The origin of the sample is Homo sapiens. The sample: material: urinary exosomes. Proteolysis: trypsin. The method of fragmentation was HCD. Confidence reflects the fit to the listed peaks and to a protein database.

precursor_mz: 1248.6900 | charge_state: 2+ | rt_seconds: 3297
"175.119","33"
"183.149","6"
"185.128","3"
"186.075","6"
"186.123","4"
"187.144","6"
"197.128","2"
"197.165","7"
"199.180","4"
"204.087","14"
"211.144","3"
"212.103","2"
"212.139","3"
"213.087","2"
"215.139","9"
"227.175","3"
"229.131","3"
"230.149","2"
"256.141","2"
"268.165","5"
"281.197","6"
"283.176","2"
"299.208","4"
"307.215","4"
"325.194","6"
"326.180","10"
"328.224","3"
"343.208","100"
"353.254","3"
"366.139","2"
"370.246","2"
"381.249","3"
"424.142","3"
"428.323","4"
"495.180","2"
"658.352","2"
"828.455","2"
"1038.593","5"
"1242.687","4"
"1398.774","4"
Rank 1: KTLIANDGTALGVGFPIGITVDPAR - probable
Mods: none | Protein match: Low-density lipoprotein receptor-related protein 2 (LRP2, P98164) | Order not shown by the fragments: K1-T2, L3-L11, G12-V13, G14-F15, P16-I17, G18-I19, T20-D22, P23-A24
Ions assigned: 175.119 [y(1)], 343.208 [y(3)], 658.352 [y(6)], 828.455 [y(8)], 1038.593 [y(10)], 1242.687 [y(12)], 1398.774 [y(14)], 230.149 [b(2)], 229.131 [y(2)-NH3], 326.180 [y(3)-NH3], 212.139 [b(2)-H2O], 183.149 [int PI-CO], 185.128 [int IA], 187.144 [int TL-CO], 197.128 [int TL-H2O], 199.180 [int LI-CO], 211.144 [int PI], 213.087 [int DP], 215.139 [int TL], 227.175 [int LI], 268.165 [int PIG], 328.224 [int TLI], 381.249 [int PIGI]